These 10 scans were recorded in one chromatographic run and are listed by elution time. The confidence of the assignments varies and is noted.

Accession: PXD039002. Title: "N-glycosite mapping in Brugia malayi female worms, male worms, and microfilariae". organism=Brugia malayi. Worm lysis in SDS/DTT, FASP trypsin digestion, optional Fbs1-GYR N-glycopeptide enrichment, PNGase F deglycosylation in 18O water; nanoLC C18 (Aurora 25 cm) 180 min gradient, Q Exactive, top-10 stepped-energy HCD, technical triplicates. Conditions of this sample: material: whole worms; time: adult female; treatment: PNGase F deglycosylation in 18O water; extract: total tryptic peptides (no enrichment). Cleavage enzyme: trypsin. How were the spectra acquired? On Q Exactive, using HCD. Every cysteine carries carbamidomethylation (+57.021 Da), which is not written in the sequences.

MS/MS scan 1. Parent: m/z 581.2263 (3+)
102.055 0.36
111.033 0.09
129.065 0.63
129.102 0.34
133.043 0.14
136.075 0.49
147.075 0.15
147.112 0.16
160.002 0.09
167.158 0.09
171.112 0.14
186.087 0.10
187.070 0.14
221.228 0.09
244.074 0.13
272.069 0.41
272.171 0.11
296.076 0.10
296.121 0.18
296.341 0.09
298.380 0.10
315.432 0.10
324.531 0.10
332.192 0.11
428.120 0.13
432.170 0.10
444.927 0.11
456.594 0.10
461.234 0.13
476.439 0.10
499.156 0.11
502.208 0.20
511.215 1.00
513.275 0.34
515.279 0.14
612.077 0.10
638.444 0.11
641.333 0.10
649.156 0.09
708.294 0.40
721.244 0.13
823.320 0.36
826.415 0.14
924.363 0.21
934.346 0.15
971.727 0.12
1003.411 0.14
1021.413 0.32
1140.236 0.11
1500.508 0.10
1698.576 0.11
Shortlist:
1. ECSSAGEPTDSCEGQK | 90%
Mods: only the fixed ones | Chemical formula: C65H104N20O32S2
Peak identities:
mz,ion
147.112,y1
332.192,y3
461.234,y4
708.294,y6
823.320,y7
924.363,y8
1021.413,y9
511.215,y9^2
721.244,b7
129.102,y1-H2O
1003.411,y9-H2O
502.208,y9-H2O^2
272.069,b2-H2O
102.055,a1
129.065,internal AG
186.087,internal GQ
187.070,internal GE
133.043,immonium C(cam)

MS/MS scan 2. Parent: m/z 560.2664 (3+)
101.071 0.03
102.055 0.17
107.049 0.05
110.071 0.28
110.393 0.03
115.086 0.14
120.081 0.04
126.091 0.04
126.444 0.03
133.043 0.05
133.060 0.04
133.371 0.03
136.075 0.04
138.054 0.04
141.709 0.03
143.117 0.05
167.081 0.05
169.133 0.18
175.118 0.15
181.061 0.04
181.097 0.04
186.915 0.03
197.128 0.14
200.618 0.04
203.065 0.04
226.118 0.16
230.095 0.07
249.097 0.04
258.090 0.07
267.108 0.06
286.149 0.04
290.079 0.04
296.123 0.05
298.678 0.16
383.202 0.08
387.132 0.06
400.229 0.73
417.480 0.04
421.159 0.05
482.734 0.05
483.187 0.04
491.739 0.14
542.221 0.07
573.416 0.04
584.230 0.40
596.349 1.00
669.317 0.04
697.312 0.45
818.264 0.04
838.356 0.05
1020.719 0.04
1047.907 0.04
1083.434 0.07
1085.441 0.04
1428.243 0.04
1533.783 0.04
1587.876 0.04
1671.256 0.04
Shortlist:
1. TSEHEIPCEPVPQR | 90%
Mods: only the fixed ones | Chemical formula: C70H111N21O25S
Peak identities:
mz,ion
175.118,y1
400.229,y3
200.618,y3^2
596.349,y5
298.678,y5^2
491.739,y8^2
584.230,b5
697.312,b6
1083.434,b9
542.221,b9^2
286.149,y2-NH3
383.202,y3-NH3
482.734,y8-H2O^2
669.317,a6
169.133,internal PV-CO
197.128,internal PV
226.118,internal PQ
230.095,internal PC-CO
249.097,internal EH-H2O
258.090,internal PC
267.108,internal EH
290.079,internal CE
387.132,internal PCE
101.071,immonium Q
102.055,immonium E
110.071,immonium H
133.043,immonium C(cam)

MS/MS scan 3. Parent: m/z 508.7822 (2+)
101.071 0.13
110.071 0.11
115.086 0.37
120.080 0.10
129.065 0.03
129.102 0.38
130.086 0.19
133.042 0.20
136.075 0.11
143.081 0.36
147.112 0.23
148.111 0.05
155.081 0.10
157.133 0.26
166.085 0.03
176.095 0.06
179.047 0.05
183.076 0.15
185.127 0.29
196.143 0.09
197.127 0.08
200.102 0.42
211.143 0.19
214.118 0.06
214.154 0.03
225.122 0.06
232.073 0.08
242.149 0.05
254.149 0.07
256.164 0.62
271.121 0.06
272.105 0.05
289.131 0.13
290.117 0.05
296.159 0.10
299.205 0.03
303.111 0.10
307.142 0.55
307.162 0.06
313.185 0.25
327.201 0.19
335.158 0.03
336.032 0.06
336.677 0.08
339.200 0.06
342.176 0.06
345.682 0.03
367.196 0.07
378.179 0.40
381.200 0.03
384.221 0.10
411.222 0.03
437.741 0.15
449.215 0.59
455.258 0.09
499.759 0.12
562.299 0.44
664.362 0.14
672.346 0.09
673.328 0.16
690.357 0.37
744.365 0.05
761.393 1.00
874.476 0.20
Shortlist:
1. AAIAQIAACK | 99%
Mods: only the fixed ones | Chemical formula: C43H77N13O13S
Peak identities:
mz,ion
147.112,y1
307.142,y2
378.179,y3
449.215,y4
562.299,y5
690.357,y6
345.682,y6^2
761.393,y7
381.200,y7^2
874.476,y8
437.741,y8^2
143.081,b2
256.164,b3
327.201,b4
455.258,b5
129.102,y1-H2O
130.086,y1-NH3
289.131,y2-H2O
290.117,y2-NH3
673.328,y6-NH3
744.365,y7-NH3
115.086,a2
299.205,a4
157.133,internal AI-CO
185.127,internal AI
200.102,internal AQ
214.154,internal QI-CO
232.073,internal AC
242.149,internal QI
303.111,internal AAC
313.185,internal IAQ
384.221,internal AIAQ
101.071,immonium Q
133.042,immonium C(cam)

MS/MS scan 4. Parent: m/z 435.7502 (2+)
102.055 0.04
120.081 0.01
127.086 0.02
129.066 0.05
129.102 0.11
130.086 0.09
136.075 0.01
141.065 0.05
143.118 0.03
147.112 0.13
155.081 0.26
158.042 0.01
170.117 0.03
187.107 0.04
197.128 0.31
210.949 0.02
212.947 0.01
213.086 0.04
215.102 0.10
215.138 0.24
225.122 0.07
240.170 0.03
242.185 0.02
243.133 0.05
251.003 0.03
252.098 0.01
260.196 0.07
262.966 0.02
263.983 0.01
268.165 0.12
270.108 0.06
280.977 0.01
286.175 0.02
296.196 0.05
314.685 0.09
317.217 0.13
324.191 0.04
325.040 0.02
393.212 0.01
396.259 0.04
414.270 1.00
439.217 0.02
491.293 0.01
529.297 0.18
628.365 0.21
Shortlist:
1. ELVDPGLK | 99%
Mods: none | Chemical formula: C39H67N9O13
Peak identities:
mz,ion
147.112,y1
260.196,y2
317.217,y3
414.270,y4
529.297,y5
628.365,y6
314.685,y6^2
243.133,b2
129.102,y1-H2O
130.086,y1-NH3
242.185,y2-H2O
396.259,y4-H2O
225.122,b2-H2O
324.191,b3-H2O
439.217,b4-H2O
102.055,a1
215.138,a2
127.086,internal PG-CO
155.081,internal PG
187.107,internal VD-CO
213.086,internal DP
215.102,internal VD
268.165,internal PGL
270.108,internal DPG

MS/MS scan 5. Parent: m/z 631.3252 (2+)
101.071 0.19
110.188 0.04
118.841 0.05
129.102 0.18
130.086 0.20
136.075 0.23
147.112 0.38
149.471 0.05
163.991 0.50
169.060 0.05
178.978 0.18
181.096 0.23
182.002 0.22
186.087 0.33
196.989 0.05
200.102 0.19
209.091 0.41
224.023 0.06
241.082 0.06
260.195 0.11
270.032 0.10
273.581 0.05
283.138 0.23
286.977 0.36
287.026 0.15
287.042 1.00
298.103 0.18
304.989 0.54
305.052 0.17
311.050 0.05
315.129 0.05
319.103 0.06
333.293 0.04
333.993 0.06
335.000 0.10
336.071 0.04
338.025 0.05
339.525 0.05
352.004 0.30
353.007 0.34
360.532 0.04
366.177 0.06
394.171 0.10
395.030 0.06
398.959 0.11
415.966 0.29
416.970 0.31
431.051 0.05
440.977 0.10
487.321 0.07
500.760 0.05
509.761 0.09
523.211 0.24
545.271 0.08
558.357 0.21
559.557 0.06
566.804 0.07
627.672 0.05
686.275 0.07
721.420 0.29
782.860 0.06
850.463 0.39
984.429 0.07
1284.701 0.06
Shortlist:
1. EPGQEYAQVIK | 99%
Mods: none | Chemical formula: C56H88N14O19
Peak identities:
mz,ion
147.112,y1
260.195,y2
487.321,y4
558.357,y5
721.420,y6
850.463,y7
566.804,y10^2
129.102,y1-H2O
130.086,y1-NH3
509.761,y9-NH3^2
209.091,b2-H2O
394.171,b4-H2O
523.211,b5-H2O
686.275,b6-H2O
984.429,b9-H2O
283.138,internal PGQ
315.129,internal GQE
101.071,immonium Q
136.075,immonium Y

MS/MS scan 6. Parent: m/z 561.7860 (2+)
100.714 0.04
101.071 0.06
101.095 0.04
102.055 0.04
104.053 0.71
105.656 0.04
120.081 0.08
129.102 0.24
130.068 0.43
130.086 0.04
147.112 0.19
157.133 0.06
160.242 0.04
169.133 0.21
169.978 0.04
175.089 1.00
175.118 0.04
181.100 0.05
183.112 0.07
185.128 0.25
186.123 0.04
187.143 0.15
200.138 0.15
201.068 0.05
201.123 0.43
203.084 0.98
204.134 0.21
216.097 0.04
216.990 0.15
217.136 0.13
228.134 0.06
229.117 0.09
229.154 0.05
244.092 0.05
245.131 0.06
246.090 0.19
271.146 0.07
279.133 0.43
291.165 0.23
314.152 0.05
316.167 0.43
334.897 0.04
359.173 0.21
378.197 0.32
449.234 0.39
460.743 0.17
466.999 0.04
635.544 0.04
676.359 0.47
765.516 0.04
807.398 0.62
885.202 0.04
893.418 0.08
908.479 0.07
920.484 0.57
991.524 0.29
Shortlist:
1. MALMNIASSGK | 99%
Mods: none | Chemical formula: C46H83N13O15S2
Peak identities:
mz,ion
147.112,y1
204.134,y2
291.165,y3
378.197,y4
449.234,y5
676.359,y7
807.398,y8
920.484,y9
460.743,y9^2
991.524,y10
203.084,b2
316.167,b3
129.102,y1-H2O
130.086,y1-NH3
186.123,y2-H2O
175.089,a2
157.133,internal AL-CO
185.128,internal AL
200.138,internal NI-CO
217.136,internal LM-CO
228.134,internal NI
245.131,internal LM
246.090,internal MN
359.173,internal LMN
104.053,immonium M

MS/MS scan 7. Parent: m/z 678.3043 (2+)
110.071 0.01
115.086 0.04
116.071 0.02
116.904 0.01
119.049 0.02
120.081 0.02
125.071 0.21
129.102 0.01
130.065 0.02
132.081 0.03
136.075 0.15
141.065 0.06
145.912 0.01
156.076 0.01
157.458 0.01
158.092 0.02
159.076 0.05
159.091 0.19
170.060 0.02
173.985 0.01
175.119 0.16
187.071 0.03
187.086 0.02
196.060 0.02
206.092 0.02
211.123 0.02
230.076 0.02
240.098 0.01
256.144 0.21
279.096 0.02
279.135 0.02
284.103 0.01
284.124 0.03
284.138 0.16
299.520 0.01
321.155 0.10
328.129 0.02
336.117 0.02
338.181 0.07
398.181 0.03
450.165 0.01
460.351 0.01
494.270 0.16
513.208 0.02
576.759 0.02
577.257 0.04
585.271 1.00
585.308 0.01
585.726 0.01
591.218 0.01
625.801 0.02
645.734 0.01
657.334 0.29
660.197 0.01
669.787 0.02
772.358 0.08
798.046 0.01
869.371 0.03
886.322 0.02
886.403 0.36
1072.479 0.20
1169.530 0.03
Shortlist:
1. ADPWNDYGVYR | 99%
Mods: none | Chemical formula: C62H82N16O19
Peak identities:
mz,ion
175.119,y1
338.181,y2
494.270,y4
657.334,y5
772.358,y6
886.403,y7
1072.479,y8
1169.530,y9
585.271,y9^2
187.071,b2
284.124,b3
158.092,y1-NH3
321.155,y2-NH3
869.371,y7-NH3
576.759,y9-NH3^2
159.076,a2
669.787,p-NH3^2
230.076,internal ND
256.144,internal PW-CO
279.096,internal DY
284.138,internal PW
336.117,internal DYG
398.181,internal PWN
513.208,internal DPWN
136.075,immonium Y
159.091,immonium W

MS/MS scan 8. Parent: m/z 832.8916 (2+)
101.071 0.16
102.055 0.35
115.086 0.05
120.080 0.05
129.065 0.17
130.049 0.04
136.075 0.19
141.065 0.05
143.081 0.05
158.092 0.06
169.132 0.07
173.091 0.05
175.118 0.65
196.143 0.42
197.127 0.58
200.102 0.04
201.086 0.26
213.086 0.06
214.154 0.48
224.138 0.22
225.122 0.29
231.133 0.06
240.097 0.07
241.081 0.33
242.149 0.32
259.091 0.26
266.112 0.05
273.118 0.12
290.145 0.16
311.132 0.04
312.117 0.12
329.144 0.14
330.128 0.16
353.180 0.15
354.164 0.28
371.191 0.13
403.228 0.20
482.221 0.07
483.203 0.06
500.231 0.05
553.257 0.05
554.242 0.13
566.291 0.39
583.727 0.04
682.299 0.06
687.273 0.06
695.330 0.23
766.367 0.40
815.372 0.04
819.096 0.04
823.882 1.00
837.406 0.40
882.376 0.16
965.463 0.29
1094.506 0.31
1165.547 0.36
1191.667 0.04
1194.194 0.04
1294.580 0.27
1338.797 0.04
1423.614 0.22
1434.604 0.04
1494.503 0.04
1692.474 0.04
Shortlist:
1. QLEEAEQAAEYLDR | 99%
Mods: none | Chemical formula: C70H109N19O28
Peak identities:
mz,ion
175.118,y1
290.145,y2
403.228,y3
566.291,y4
695.330,y5
766.367,y6
837.406,y7
965.463,y8
1094.506,y9
1165.547,y10
1294.580,y11
1423.614,y12
242.149,b2
371.191,b3
500.231,b4
158.092,y1-NH3
273.118,y2-NH3
224.138,b2-H2O
225.122,b2-NH3
353.180,b3-H2O
354.164,b3-NH3
482.221,b4-H2O
483.203,b4-NH3
553.257,b5-H2O
554.242,b5-NH3
682.299,b6-H2O
882.376,b8-NH3
101.071,a1
214.154,a2
823.882,p-H2O^2
115.086,internal AA-CO
143.081,internal AA
173.091,internal EA-CO
200.102,internal QA
201.086,internal EA
241.081,internal EE-H2O
259.091,internal EE
311.132,internal AEQ-H2O
312.117,internal EEA-H2O
329.144,internal AEQ
330.128,internal EEA
102.055,immonium E
136.075,immonium Y

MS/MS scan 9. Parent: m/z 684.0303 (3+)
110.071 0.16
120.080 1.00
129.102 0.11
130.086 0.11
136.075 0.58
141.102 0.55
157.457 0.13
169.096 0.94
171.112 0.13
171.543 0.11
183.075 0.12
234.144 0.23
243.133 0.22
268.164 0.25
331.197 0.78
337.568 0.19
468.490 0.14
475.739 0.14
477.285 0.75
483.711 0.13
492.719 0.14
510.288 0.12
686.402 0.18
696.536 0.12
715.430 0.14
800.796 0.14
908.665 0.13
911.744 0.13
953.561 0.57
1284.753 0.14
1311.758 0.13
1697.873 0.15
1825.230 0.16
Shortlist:
1. FAVDEYTASIPAVLEIPSK | 60%
Peak identities:
mz,ion
234.144,y2
331.197,y3
686.402,y6
953.561,y9
477.285,y9^2
129.102,y1-H2O
130.086,y1-NH3
141.102,internal PA-CO
169.096,internal PA
171.112,internal AV
243.133,internal LE
268.164,internal PAV
510.288,internal PAVLE
120.080,immonium F
136.075,immonium Y

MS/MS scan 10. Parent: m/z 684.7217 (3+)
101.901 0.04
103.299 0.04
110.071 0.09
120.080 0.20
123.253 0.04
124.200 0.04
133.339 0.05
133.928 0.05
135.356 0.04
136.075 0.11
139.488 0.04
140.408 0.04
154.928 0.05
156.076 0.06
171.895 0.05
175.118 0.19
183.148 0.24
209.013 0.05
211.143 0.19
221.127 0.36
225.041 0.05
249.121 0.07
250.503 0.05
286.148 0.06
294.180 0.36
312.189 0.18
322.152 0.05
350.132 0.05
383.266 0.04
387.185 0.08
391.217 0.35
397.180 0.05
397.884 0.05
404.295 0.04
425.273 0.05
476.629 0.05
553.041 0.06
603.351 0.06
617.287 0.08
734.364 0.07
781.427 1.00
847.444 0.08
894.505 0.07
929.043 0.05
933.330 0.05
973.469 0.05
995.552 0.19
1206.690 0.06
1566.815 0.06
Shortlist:
1. TFSDLAVIPITLPGNQPLR | 90%
Mods: none | Chemical formula: C94H154N24O27
Peak identities:
mz,ion
175.118,y1
781.427,y7
391.217,y7^2
894.505,y8
995.552,y9
603.351,y11^2
249.121,b2
734.364,b7
847.444,b8
617.287,b6-H2O
221.127,a2
183.148,internal IP-CO
211.143,internal IP
294.180,internal PIT-H2O
312.189,internal PIT
350.132,internal FSD
387.185,internal SDLA
397.180,internal PGNQ
425.273,internal IPIT
120.080,immonium F